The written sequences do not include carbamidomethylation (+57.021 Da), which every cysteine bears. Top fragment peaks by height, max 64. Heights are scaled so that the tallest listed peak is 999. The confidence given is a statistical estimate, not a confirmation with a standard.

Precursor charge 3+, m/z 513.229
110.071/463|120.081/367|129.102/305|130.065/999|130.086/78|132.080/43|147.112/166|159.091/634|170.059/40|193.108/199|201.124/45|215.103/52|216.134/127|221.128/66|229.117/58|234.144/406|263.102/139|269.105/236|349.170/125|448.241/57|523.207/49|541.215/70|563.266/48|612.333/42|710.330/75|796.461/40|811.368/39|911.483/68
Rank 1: HMGTNWTFDVDSK 0.99
Elemental formula: C67H96N18O22S; Calculated monoisotopic mass: 1536.6667 Da; Matched intensity: 68%; Cleavages seen: 9 of 12; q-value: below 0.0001; Order taken from the database: H1-M2, G3-N5
Marked peaks:
159.091: Imm-W
110.071: Imm-H
234.144: y2+
120.081: Imm-F
129.102: y1-H2O+
269.105: b2+
147.112: y1+
263.102: int FD
216.134: y2-H2O+
349.170: y3+
130.086: y1-NH3+
710.330: y6+
541.215: b5+
448.241: y4+
215.103: int DV
523.207: b5-H2O+
563.266: y5+
811.368: y7+

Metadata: Sample: Microbacterium sp. LEw-1055. Shotgun proteomics of the bacterium Microbacterium lemovicicum Viu22 exposed to 10 µM uranyl nitrate versus an untreated control, sampled at 30 min, 4 h and 24 h. Proteins were identified against a database derived from the strain's complete genome. Sample conditions: strain: Viu22. Protease: trypsin. The mass spectrometer was Q Exactive HF.